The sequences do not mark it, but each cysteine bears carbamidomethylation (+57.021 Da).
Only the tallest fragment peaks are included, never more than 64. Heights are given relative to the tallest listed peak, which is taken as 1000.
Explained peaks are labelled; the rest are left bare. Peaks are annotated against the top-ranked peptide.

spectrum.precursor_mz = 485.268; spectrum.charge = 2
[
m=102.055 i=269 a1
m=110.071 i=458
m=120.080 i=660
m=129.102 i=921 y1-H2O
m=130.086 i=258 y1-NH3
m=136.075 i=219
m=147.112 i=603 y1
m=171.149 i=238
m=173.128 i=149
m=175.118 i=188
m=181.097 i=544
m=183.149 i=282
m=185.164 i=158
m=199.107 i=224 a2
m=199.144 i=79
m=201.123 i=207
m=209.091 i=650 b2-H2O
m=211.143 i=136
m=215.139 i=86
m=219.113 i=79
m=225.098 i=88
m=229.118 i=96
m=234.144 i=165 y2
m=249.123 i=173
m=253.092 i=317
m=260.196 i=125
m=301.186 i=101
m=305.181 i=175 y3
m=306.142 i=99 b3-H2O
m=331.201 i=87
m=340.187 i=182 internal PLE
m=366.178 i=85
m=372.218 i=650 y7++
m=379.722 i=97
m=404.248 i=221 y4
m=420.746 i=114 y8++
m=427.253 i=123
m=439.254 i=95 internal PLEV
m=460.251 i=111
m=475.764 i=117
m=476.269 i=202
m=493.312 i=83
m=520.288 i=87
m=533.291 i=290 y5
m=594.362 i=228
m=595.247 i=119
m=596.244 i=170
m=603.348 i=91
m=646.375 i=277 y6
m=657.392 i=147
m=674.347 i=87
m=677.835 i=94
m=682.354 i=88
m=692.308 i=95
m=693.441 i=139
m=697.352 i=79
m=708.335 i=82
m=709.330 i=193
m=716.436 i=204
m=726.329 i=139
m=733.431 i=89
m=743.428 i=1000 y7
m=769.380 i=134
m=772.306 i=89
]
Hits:
  EPPLEVASK - probable
PTMs: none | Elemental formula: C43H72N10O15 | Calculated monoisotopic mass: 968.5179 Da | Intensity explained: 45% | Taxon: Cricetulus griseus | Order taken from the database: none

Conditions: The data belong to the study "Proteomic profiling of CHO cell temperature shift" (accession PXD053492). Sample origin: Cricetulus griseus. Conditions of this sample: strain: CHO-K1 (monoclonal antibody producing); material: cells; medium: SFM-II; treatment: temperature shift to 31 °C. The proteins underwent trypsin digestion. MS/MS on Orbitrap Eclipse, fragmentation by HCD.